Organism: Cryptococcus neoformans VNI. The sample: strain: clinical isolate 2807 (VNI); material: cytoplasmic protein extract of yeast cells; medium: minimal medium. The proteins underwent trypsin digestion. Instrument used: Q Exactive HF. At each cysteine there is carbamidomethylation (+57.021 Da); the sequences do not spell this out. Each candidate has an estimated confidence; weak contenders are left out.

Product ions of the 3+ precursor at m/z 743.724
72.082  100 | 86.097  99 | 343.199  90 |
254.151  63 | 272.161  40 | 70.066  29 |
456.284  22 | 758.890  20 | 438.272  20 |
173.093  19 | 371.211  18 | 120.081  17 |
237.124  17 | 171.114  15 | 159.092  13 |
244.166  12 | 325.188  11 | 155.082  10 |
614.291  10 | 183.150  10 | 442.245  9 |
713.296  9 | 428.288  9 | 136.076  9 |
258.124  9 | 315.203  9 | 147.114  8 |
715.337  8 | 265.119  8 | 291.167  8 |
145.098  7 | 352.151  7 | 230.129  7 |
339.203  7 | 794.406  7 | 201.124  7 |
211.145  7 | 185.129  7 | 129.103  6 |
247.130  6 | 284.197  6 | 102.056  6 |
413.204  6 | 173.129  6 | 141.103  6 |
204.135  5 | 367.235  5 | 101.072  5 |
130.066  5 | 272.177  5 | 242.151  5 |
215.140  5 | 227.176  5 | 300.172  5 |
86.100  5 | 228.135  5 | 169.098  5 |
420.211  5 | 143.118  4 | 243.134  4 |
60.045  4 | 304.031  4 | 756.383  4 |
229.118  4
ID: ATVAIWAPLSDYIITGHESGK
Match confidence: 99%
Mods: none
Formula: C102H157N25O31
Calculated mass: 2228.1477 Da
Matched intensity: 87%
Backbone bonds with an ion: 12 of 20
Organism: Cryptococcus neoformans
Stretches of unproven order: A1-T2, P8-I14, G16-H17
What each peak is:
- 147.114: y1
- 204.135: y2
- 291.167: y3
- 420.211: y4
- 614.291: y6
- 715.337: y7
- 758.890: y14++
- 794.406: y15++
- 173.093: b2
- 272.161: b3
- 343.199: b4
- 456.284: b5
- 129.103: y1-H2O
- 155.082: b2-H2O
- 254.151: b3-H2O
- 325.188: b4-H2O
- 438.272: b5-H2O
- 145.098: a2
- 244.166: a3
- 315.203: a4
- 428.288: a5
- 141.103: internal-AP-CO
- 143.118: internal-VA-CO
- 169.098: internal-AP
- 171.114: internal-VA
- 173.129: internal-TV-CO
- 183.150: internal-PL-CO
- 185.129: internal-AI
- 201.124: internal-TV
- 211.145: internal-PL
- 215.140: internal-IT
- 227.176: internal-II
- 230.129: internal-WA-CO
- 258.124: internal-WA
- 272.177: internal-IW-CO
- 284.197: internal-VAI
- 300.172: internal-IW
- 371.211: internal-AIW
- 413.204: internal-PLSD
- 442.245: internal-AIWA
- 60.045: immonium S
- 70.066: immonium P
- 72.082: immonium V
- 86.097: immonium L/I
- 102.056: immonium E
- 136.076: immonium Y
- 159.092: immonium W